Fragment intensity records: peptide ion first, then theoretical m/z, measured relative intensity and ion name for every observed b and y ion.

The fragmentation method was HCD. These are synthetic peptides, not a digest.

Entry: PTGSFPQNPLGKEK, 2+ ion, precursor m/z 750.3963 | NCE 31
  1402.73 9 "y13+"
  1301.68 22 "y12+"
  1244.66 5 "y11+"
  1224.64 3 "b12+"
  1157.63 17 "y10+"
  1096.54 3 "b11+"
  1039.52 2 "b10+"
  1010.56 100 "y9+"
  913.51 5 "y8+"
  829.38 7 "b8+"
  785.45 11 "y7+"
  715.34 2 "b7+"
  701.87 19 "y13++"
  677.34 4 "b13++"
  671.41 28 "y6+"
  651.35 17 "y12++"
  622.84 2 "y11++"
  587.28 2 "b6+"
  579.32 11 "y10++"
  505.79 14 "y9++"
  490.23 15 "b5+"
  461.27 11 "y4+"
  404.25 4 "y3+"
  343.16 18 "b4+"
  276.16 8 "y2+"
  256.13 10 "b3+"
  199.11 16 "b2+"
  147.11 6 "y1+"

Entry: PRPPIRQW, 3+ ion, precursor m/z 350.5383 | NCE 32
  796.45 9 "y6+"
  699.39 40 "y5+"
  602.34 25 "y4+"
  561.35 5 "b5+"
  489.26 54 "y3+"
  476.78 19 "y7++"
  423.26 11 "b7++"
  359.23 29 "b6++"
  351.21 56 "b3+"
  254.16 100 "b2+"
  205.10 7 "y1+"
  176.11 4 "b3++"

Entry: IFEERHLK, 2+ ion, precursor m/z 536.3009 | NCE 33
  958.51 90 "y7+"
  925.49 18 "b7+"
  812.40 73 "b6+"
  811.44 100 "y6+"
  682.40 31 "y5+"
  675.35 22 "b5+"
  553.36 15 "y4+"
  519.24 3 "b4+"
  479.76 71 "y7++"
  463.25 8 "b7++"
  406.71 19 "b6++"
  406.22 8 "y6++"
  397.26 6 "y3+"
  390.20 4 "b3+"
  341.70 4 "y5++"
  261.16 20 "b2+"
  260.20 13 "y2+"
  147.11 28 "y1+"

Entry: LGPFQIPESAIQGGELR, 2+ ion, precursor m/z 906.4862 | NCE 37
  1544.81 1 "y14+"
  1397.74 4 "y13+"
  1269.68 13 "y12+"
  1156.60 100 "y11+"
  1059.54 3 "y10+"
  930.50 9 "y9+"
  843.47 2 "y8+"
  772.43 2 "y7+"
  659.35 3 "y6+"
  543.29 5 "b5+"
  531.29 4 "y5+"
  415.23 2 "b4+"
  288.20 7 "y2+"
  268.17 3 "b3+"
  175.12 6 "y1+"

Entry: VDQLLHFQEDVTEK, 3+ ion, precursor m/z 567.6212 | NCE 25
  1132.53 4 "y9+"
  995.47 5 "y8+"
  848.40 2 "y7+"
  801.39 100 "y13++"
  743.88 50 "y12++"
  720.34 4 "y6+"
  679.85 23 "y11++"
  623.31 19 "y10++"
  591.30 2 "y5+"
  566.77 15 "y9++"
  498.24 2 "y8++"
  476.27 3 "y4+"
  456.25 2 "b4+"
  377.20 3 "y3+"
  343.16 7 "b3+"
  215.10 18 "b2+"
  147.11 2 "y1+"

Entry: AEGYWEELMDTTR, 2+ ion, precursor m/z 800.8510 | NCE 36
  1343.59 8 "y10+"
  1180.53 80 "y9+"
  994.45 100 "y8+"
  865.41 76 "y7+"
  736.37 48 "y6+"
  623.28 43 "y5+"
  607.25 5 "b5+"
  492.24 32 "y4+"
  377.21 77 "y3+"
  276.17 45 "y2+"
  258.11 67 "b3+"
  201.09 80 "b2+"
  175.12 65 "y1+"

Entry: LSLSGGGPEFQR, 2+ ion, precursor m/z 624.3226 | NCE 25
  1134.55 10 "y11+"
  1047.52 19 "y10+"
  934.44 100 "y9+"
  847.41 74 "y8+"
  798.40 1 "b9+"
  790.38 31 "y7+"
  733.36 19 "y6+"
  676.34 23 "y5+"
  572.30 2 "b7+"
  567.78 11 "y11++"
  524.26 44 "y10++"
  467.72 14 "y9++"
  458.26 3 "b5+"
  450.25 8 "y3+"
  424.21 5 "y8++"
  401.24 13 "b4+"
  395.70 1 "y7++"
  367.19 1 "y6++"
  314.21 6 "b3+"
  303.18 7 "y2+"
  201.12 37 "b2+"
  175.12 7 "y1+"

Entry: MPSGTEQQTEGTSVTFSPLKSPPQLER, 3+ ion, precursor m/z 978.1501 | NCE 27
  1352.67 100 "y25++"
  1165.60 100 "y21++"
  1164.67 50 "y10+"
  1101.57 50 "y20++"
  1037.54 100 "y19++"
  922.50 50 "y17++"
  826.44 100 "y7+"
  739.41 100 "y6+"
  582.84 50 "y10++"

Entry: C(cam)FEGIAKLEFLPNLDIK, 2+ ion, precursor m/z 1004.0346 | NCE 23
  1747.87 22 "b15+"
  1632.85 4 "b14+"
  1400.81 22 "y12+"
  1329.78 13 "y11+"
  1308.67 61 "b11+"
  1201.68 30 "y10+"
  1195.58 17 "b10+"
  1088.60 30 "y9+"
  1048.51 17 "b9+"
  959.56 35 "y8+"
  930.98 17 "b16++"
  919.47 30 "b8+"
  874.44 30 "b15++"
  850.49 17 "y15++"
  812.49 26 "y7+"
  806.39 17 "b7+"
  785.96 26 "y14++"
  699.40 100 "y6+"
  678.29 26 "b6+"
  607.25 22 "b5+"
  494.17 9 "b4+"
  437.15 9 "b3+"
  375.22 13 "y3+"
  260.20 83 "y2+"
  147.11 9 "y1+"

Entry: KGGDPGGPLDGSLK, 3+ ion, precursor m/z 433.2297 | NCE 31
  843.46 5 "y9+"
  786.44 8 "y8+"
  779.40 1 "b9+"
  729.41 25 "y7+"
  632.36 48 "y6+"
  569.27 100 "b7+"
  519.28 58 "y5+"
  512.25 20 "b6+"
  476.23 3 "b11++"
  470.76 3 "y10++"
  455.22 1 "b5+"
  404.25 26 "y4+"
  393.72 4 "y8++"
  365.21 50 "y7++"
  358.17 67 "b4+"
  347.23 3 "y3+"
  333.66 3 "b8++"
  285.14 7 "b7++"
  260.20 7 "y2+"
  256.63 12 "b6++"
  243.15 2 "b3+"
  228.12 13 "b5++"
  186.12 2 "b2+"
  147.11 15 "y1+"